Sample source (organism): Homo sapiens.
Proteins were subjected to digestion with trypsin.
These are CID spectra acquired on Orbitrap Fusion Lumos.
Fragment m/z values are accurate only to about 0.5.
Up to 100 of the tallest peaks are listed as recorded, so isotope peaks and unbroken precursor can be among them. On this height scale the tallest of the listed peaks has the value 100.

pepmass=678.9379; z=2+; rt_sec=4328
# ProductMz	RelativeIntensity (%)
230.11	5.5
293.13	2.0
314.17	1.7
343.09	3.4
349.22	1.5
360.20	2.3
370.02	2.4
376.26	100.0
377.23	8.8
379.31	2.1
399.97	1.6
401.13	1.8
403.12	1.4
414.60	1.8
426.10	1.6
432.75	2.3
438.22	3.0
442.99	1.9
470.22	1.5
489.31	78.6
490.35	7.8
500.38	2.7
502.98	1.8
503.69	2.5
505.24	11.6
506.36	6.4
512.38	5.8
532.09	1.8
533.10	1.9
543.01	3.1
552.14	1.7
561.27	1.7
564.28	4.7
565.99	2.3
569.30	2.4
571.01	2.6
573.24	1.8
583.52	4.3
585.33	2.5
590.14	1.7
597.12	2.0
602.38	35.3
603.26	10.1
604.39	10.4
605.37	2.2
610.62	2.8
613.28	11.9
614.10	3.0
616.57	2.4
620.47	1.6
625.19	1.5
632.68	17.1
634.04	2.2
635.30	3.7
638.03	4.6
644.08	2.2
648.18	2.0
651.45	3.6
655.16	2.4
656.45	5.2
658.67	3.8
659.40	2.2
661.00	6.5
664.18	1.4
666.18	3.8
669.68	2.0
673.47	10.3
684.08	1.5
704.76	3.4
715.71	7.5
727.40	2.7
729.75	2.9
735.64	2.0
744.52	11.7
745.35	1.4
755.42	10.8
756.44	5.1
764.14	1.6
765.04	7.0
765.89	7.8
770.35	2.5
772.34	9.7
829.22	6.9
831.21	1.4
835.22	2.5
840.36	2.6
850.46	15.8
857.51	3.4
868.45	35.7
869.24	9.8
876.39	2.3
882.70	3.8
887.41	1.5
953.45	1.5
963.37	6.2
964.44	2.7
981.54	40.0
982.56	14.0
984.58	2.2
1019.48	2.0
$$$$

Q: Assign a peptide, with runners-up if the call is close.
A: VALDTLAALLK[TMT6plex] (0.98)

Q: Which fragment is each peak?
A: y1+ 376.26; y1+ isotope 377.23; y2+ 489.31; y2+ isotope 490.35; y3+ 602.38; y3+ isotope 603.26; b6+ 613.28; b6+ isotope 614.10; y4+ 673.47; y5+ 744.52; y5+ isotope 745.35; b8+ 755.42; b8+ isotope 756.44; b9-H2O+ 850.46; y6+ 857.51; b9+ 868.45; b10+ 981.54; b10+ isotope 982.56

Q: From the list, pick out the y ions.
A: y1, y2, y3, y4, y5 and y6.

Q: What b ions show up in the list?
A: b6, b8, b9 and b10.

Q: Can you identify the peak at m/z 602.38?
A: m/z 602.38 is due to y3+, that is, the last 3 residues (LLK), charge 1+.